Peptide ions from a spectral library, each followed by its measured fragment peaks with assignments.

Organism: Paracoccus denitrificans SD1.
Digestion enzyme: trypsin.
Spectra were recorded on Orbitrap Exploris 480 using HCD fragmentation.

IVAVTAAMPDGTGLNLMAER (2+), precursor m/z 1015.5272
'141.5030': 1
'141.5150': 5
'141.6256': 1
'143.1178': 1
'156.0744': 1
'161.7548': 2
'175.1193': 5 y1
'185.1648': 3 a2
'199.1075': 2
'213.1596': 7 b2
'219.1126': 6
'227.1022': 2
'244.0920': 2
'244.1294': 2 int(TAA)
'254.1485': 1 int(AVT-H2O)
'272.1607': 2 int(AVT)
'284.1963': 16 b3
'288.2027': 4
'294.1815': 1
'312.1906': 1
'325.1875': 3
'332.1968': 1
'343.1970': 4 int(AVTA)
'355.2320': 2
'355.2705': 3 a4
'357.1758': 1
'357.2146': 1
'367.2340': 2
'375.2020': 1 y3
'383.2650': 3 b4
'414.2338': 5
'417.2461': 1
'434.2009': 1
'438.2709': 4
'442.2645': 4
'444.1899': 1
'456.2816': 5
'462.1972': 8
'466.3045': 1 b5-H2O
'474.2369': 1
'504.2456': 2
'506.2386': 1 y4
'509.3073': 1
'513.3036': 6
'527.3217': 9
'530.2591': 1
'537.3380': 2 b6-H2O
'545.2755': 5
'547.2872': 4
'555.3500': 5 b6
'569.3097': 1
'575.2807': 3
'598.3908': 1
'608.3779': 4 b7-H2O
'626.3934': 8
'630.3561': 1
'637.3131': 4 y12++
'640.3525': 4
'644.3459': 3
'658.3565': 6
'698.3676': 1
'702.8322': 2 y13++
'719.3892': 3
'728.3924': 14
'733.3642': 2 y6
'739.4150': 2 b8-H2O
'757.4239': 1 b8
'758.4161': 12
'873.4409': 6
'903.4702': 3 y8
'906.4773': 4
'986.5240': 6
'996.4431': 1
'997.4602': 1
'1022.5085': 1
'1056.5245': 1
'1061.5397': 15 y10
'1087.5702': 4
'1144.5956': 25
'1176.5656': 2 y11
'1209.5073': 1
'1210.5266': 1
'1255.6083': 2 y12-H2O
'1256.5946': 3 y12-NH3
'1257.6951': 6
'1258.6746': 2
'1273.6199': 100 y12
'1273.9382': 1
'1358.6973': 2
'1404.6608': 26 y13
'1437.7535': 2
'1455.7799': 40
'1475.6943': 19 y14
'1546.7343': 12 y15
'1583.8556': 2
'1647.7863': 14 y16
'1698.8623': 5
'1746.8444': 1 y17
'1817.8860': 1 y18
How sure: very high, 99%

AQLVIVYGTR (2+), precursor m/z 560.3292
'78.7120': 4
'84.0449': 5 immonium Q-NH3
'84.0815': 6
'86.0919': 1
'86.0970': 38 immonium L/I
'89.0715': 28
'89.7191': 2
'97.3604': 1
'97.3658': 2
'101.0713': 6 immonium Q
'102.0553': 4
'102.2843': 2
'104.0532': 3
'110.0714': 15
'112.0874': 1 immonium R-NH3
'115.0866': 2
'120.0810': 24
'129.0659': 1
'129.1021': 11
'130.0862': 2
'136.0759': 10 immonium Y
'143.1182': 2
'147.1127': 9
'155.0811': 2
'157.1337': 4
'159.0766': 1 int(GT)
'159.0912': 3
'166.0497': 5
'171.1122': 1
'172.1076': 3 a2
'173.0916': 1
'173.1278': 2
'175.1188': 13 y1
'183.0762': 24 b2-NH3
'183.1126': 1
'185.1281': 4
'185.1646': 9 int(LV-CO)
'191.1173': 4
'197.1282': 2
'200.1029': 100 b2
'200.1173': 1
'200.1406': 1
'201.1229': 1
'213.1594': 10 int(LV)
'214.1557': 2 int(QL-CO)
'219.1131': 1
'228.1348': 4
'240.0973': 1
'242.1484': 2 int(QL)
'243.1436': 1
'260.1962': 3
'268.1652': 1
'271.1125': 1
'280.1652': 1
'296.1611': 3 b3-NH3
'303.1783': 1
'313.1512': 2
'313.1866': 37 b3
'316.1604': 2 y3-NH3
'326.2422': 1 int(LVI)
'333.1864': 8 y3
'341.2182': 1 int(QLV)
'384.2590': 2 a4
'412.2575': 7 b4
'426.2690': 1
'437.2767': 1
'442.2653': 2
'447.2203': 3
'479.2240': 4 y4-NH3
'496.2510': 13 y4
'498.3114': 1
'515.8073': 1 y9-H2O++
'595.3194': 29 y5
'607.3233': 2
'641.2960': 1
'675.0861': 1
'708.2778': 2
'708.4032': 65 y6
'807.4713': 47 y7
'920.5560': 60 y8
'1031.5818': 2 y9-NH3
'1138.6101': 1
How sure: very high, 99%

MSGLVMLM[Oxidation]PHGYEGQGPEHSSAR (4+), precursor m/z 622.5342
'171.1129': 8
'173.1290': 24
'175.1186': 22 y1
'183.1136': 13
'185.1285': 7
'185.1656': 12
'191.0847': 37 a2
'200.1397': 18
'201.0698': 13 b2-H2O
'201.1232': 44
'203.1220': 8
'213.1601': 6
'217.1376': 18
'219.0799': 26 b2
'229.1182': 31
'231.1168': 14
'240.1340': 30 int(SGL-H2O)
'256.1667': 6
'258.0898': 27 b3-H2O
'258.1444': 29 int(SGL)
'270.1832': 8 int(GLV)
'276.1007': 26 b3
'311.1709': 30
'337.1875': 16
'338.1904': 26
'344.2016': 6 int(LVM)
'355.2162': 15
'357.2141': 6 int(SGLV)
'361.1924': 24 a4
'373.1915': 6
'382.2062': 32
'383.2108': 41
'389.1859': 14 b4
'392.1940': 16 y7++
'408.2242': 23
'409.2267': 32
'420.2208': 16 y4
'420.7032': 21 y8++
'426.2578': 14
'453.2451': 23
'454.2478': 72
'479.2643': 7
'480.2643': 36
'504.2574': 16
'504.5594': 14 y14+++
'505.2445': 16
'508.2334': 7
'523.3129': 6
'536.9127': 16 y15+++
'550.2999': 13
'551.3010': 100
'557.2819': 15 y5
'585.9252': 6 y16+++
'594.3416': 44
'601.3582': 8
'604.3290': 13
'617.5844': 7
'619.2785': 25
'620.2734': 16
'646.3025': 21
'667.2940': 27 y18+++
'667.6315': 38 y18+++ isotope
'678.9965': 14
'687.8110': 16 y13++
'690.3142': 42
'700.3185': 39 y19+++
'700.9884': 31
'703.4008': 13
'724.4542': 13
'756.3367': 31 y14++
'761.3327': 15
'783.3807': 13 y7
'786.3697': 7
'789.3766': 11
'790.3966': 6
'795.8587': 14 y15-H2O++
'796.3553': 23 y15-NH3++
'802.4653': 29
'804.8607': 97 y15++
'840.4020': 19 y8
'846.3848': 14 y16-CH4SO++
'846.8724': 9
'847.3753': 13
'850.4136': 7
'864.3964': 6
'878.3856': 22 y16++
'902.9310': 7 y17-CH4SO++
'904.4213': 15
'905.4192': 19
'934.9253': 23 y17++
'968.4485': 16 y9
'968.9511': 21
'969.4401': 11
'993.4501': 7
'1000.4365': 36 y18++
'1015.5870': 48
'1018.4984': 7
'1049.9823': 14 y19++
'1154.5305': 6 y11
'1374.6143': 16 y13
How sure: very high, 98%